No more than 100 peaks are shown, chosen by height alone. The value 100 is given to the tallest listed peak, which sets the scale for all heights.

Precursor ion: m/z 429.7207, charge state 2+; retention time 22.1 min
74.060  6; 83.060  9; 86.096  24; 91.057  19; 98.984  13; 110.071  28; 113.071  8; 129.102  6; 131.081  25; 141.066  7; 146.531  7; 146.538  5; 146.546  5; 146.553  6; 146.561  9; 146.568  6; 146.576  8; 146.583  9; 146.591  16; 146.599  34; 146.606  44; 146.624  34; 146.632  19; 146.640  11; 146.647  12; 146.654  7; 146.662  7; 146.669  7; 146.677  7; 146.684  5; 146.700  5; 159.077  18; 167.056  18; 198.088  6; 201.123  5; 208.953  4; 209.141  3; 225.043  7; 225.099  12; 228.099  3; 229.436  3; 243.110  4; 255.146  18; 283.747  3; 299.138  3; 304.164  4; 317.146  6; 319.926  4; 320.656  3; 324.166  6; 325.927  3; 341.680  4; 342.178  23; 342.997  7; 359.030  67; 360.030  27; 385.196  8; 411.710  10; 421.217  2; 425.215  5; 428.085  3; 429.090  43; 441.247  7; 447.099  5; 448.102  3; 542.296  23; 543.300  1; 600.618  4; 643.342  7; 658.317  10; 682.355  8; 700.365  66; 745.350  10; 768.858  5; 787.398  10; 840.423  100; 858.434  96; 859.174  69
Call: ASGTTVSHV, 99%
Mods: none | Chemical formula: C35H59N11O14 | Monoisotopic mass: 857.4243 Da | Error: +3.0 ppm | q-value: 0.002 | Stretches of unproven order: H8-V9
Assignments: immonium T = 74.060, immonium H = 110.071, a2 = 131.081, b2-H2O = 141.066, b2 = 159.077, b3-H2O = 198.088, y2 = 255.146, b4-H2O = 299.138, b4 = 317.146, y3-H2O = 324.166, y7-H2O^2 = 341.680, y3 = 342.178, y8-H2O^2 = 385.196, int. TVSH = 425.215, y4 = 441.247, y5 = 542.296, y5 M+1 = 543.300, y6 = 643.342, y7-H2O = 682.355, y7 = 700.365, y8 = 787.398, prec = 858.434

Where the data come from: The sample was sourced from Homo sapiens. No enzymatic digestion preceded the measurement of these peptides. The instrument was Orbitrap Fusion.